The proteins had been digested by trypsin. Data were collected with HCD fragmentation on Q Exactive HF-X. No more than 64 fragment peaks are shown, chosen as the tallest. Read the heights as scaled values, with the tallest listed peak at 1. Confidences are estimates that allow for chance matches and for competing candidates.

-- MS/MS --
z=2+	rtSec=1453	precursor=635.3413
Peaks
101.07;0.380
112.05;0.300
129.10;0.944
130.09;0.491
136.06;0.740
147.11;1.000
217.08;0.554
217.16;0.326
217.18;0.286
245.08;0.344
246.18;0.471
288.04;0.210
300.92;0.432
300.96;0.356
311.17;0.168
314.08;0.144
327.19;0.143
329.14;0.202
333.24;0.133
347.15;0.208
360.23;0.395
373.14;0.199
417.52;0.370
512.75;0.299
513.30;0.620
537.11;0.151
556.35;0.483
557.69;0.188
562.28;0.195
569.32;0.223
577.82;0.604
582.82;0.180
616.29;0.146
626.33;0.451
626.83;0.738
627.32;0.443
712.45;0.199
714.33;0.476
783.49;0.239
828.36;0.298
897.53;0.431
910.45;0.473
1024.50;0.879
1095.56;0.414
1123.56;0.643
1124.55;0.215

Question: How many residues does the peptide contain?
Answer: 11 amino acid residues.

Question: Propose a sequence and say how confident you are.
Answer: DEQNARPVNVK
Confidence: 0.99

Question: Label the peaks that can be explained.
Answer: 147.11 = y1+ | 129.10 = y1-H2O+ | 1024.50 = b9+ | 626.83 = prec-NH3++ | 1123.56 = b10+ | 513.30 = y9++ | 577.82 = y10++ | 217.08 = a2+ | 130.09 = y1-NH3+ | 556.35 = y5+ | 714.33 = b6+ | 910.45 = b8+ | 246.18 = y2+ | 626.33 = prec-H2O++ | 897.53 = y8+ | 1095.56 = a10+ | 360.23 = y3+ | 101.07 = immonium Q | 245.08 = b2+ | 512.75 = b9++ | 783.49 = y7+ | 569.32 = y10-NH3++ | 712.45 = y6+ | 373.14 = b3+ | 562.28 = b10++ | 311.17 = internal PVN

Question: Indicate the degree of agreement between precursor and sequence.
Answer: The theoretical value, m/z 635.3309, yields a relative error of +16.3 ppm.

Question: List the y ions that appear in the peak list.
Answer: y1, y2, y3, y5, y6, y7, y8, y9 and y10.

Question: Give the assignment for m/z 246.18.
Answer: The signal at m/z 246.18 is annotated y2+: the last 2 residues (VK), charge 1+.